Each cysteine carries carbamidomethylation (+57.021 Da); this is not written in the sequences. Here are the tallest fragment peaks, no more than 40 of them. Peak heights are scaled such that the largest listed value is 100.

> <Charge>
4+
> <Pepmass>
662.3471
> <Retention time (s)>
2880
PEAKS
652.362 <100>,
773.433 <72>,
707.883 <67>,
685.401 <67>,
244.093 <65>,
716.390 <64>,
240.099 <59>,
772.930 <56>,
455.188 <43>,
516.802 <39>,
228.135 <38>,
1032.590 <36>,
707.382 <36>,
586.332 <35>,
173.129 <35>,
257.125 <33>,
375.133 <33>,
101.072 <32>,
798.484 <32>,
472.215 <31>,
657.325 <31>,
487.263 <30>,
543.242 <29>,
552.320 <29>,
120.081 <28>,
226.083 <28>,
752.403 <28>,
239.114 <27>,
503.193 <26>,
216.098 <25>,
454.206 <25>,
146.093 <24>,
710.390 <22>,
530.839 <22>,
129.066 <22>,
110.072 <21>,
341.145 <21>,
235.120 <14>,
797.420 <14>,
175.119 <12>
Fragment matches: 175.119 [y1]; 487.263 [y5]; 586.332 [y6]; 685.401 [y7]; 798.484 [y8]; 1032.590 [y10]; 516.802 [y10(2+)]; 552.320 [y11(2+)]; 652.362 [y13(2+)]; 716.390 [y14(2+)]; 772.930 [y15(2+)]; 216.098 [b2]; 707.382 [y14-H2O(2+)]; 707.883 [y14-NH3(2+)]; 235.120 [internal-PH]; 101.072 [imm(Q)]; 110.072 [imm(H)]; 773.433 [y15(2+)+i]
Candidates, best first:
1. TNVRN(+0.98)EMQKLQAEAPHIVVGTPGR	45%
2. TNVRNEMQ(+0.98)KLQAEAPHIVVGTPGR	30%
3. TNVRNEMQKLQAEAPHIVVGTPGR at M+1	10%
Species: Homo sapiens
Measured neutral mass: 2645.359 Da

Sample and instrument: Taxonomy: Homo sapiens. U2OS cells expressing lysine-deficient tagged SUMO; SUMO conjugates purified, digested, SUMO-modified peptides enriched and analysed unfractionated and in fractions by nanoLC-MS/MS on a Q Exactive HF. Sample details: strain: U2OS; material: cells; method: Q Exactive HF; fraction: F4. Ions fragmented via HCD.